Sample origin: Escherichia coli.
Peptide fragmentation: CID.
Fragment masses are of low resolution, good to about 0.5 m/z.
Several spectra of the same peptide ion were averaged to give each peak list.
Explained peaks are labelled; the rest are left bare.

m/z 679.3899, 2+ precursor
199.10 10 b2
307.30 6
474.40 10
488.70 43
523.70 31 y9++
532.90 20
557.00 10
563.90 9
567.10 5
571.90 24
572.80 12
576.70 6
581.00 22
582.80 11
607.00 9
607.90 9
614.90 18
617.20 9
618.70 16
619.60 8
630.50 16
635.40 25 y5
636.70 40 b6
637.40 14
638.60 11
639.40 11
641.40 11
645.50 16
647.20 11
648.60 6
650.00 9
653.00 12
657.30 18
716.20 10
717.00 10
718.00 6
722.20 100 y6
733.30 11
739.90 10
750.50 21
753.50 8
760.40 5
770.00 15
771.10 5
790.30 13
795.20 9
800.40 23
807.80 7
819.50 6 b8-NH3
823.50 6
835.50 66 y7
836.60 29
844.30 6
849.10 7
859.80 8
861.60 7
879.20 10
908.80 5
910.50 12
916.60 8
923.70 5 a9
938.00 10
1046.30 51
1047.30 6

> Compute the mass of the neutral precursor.
1356.765 Da, from (m/z − 1.00728) × 2.

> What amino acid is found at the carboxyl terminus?
Lysine [K].

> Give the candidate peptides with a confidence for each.
- TPNPLISLDLFK (prob. 99%)

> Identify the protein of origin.
Probable transport protein HsrA (hsrA, P31474), residues 249 to 260.

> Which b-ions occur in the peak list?
b2 and b6.

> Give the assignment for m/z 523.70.
You are looking at y9++ at m/z 523.70, which corresponds to the last 9 residues (PLISLDLFK), charge 2+.

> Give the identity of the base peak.
The ion y6 accounts for m/z 722.20: the last 6 residues (SLDLFK), charge 1+.